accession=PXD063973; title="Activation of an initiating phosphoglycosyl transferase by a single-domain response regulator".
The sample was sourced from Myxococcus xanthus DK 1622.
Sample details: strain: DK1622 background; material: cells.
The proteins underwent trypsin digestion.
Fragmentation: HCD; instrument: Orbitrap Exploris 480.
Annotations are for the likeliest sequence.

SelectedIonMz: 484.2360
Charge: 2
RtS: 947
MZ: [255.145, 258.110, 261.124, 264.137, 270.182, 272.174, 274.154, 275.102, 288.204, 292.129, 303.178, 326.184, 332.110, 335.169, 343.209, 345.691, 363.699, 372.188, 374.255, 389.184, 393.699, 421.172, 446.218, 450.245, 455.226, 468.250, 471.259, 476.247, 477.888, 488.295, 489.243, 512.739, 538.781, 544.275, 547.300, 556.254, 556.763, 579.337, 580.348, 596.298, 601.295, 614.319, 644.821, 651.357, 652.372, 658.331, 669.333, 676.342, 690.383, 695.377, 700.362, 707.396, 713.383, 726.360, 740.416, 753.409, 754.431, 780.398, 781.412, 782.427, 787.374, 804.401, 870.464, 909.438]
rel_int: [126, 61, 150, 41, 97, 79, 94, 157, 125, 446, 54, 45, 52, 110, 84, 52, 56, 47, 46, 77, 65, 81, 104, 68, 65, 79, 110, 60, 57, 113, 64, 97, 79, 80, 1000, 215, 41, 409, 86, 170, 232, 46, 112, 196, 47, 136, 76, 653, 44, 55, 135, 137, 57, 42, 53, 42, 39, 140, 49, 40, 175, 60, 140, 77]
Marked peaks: y5 547.300, y6 676.342, b2 292.129, y7-NH3 787.374, b2-NH3 275.102, y6-H2O 658.331, y5++ 274.154, b3 421.172, y4 450.245, y7-H2O++ 393.699, y7 804.401, y3 303.178, a2 264.137
Proposed peptide: YQEPFAGR (almost certain)
PTMs: none
Chemical formula: C44H62N12O13
Precursor mass error: +1.6 ppm
Share of listed intensity explained: 39%
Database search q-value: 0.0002
Protein match: Glycine dehydrogenase (decarboxylating) (gcvP, Q1D7X2)
Taxon: Myxococcus xanthus
Observed mass: 966.457 Da
Order taken from the database: A6-R8
Further peaks fit a co-eluting peptide: ELKDAGVLSDEEYNAKR (4+), giving y4 488.295, b6 614.319, y5 651.357, b7 713.383, y6 780.398, y7 909.438